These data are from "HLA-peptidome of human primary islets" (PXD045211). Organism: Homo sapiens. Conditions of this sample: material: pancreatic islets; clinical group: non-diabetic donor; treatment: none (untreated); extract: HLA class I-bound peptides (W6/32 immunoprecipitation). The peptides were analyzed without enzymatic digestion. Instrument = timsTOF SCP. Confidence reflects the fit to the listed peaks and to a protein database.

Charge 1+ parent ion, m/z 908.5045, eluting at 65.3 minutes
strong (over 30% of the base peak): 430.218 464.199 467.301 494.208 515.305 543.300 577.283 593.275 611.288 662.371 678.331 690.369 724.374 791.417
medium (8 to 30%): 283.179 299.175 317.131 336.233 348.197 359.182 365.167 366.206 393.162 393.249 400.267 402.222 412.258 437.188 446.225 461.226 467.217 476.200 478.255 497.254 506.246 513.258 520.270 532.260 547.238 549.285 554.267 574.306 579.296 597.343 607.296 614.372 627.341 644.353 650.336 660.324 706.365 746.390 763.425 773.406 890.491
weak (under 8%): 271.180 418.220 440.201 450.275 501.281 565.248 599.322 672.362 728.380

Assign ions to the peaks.
543.300 (b(6)); 724.374 (y(7)); 690.369 (b(7)); 791.417 (b(8)); 593.275 (y(6)-18); 662.371 (a(7)); 515.305 (a(6)); 611.288 (y(6)); 890.491 (precursor-18); 393.162 (internal-GGMF); 366.206 (y(3)); 763.425 (a(8)); 773.406 (b(8)-18); 412.258 (b(5)); 437.188 (internal-GMFT); 706.365 (y(7)-18); 348.197 (y(3)-18); 554.267 (y(5)); 359.182 (internal-IGGM); 672.362 (b(7)-18)

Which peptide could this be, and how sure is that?
  AIIGGMFTV (very strong)

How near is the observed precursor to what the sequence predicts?
+14.9 ppm, based on a calculated m/z of 908.4910.

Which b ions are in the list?
b5, b6, b7 and b8.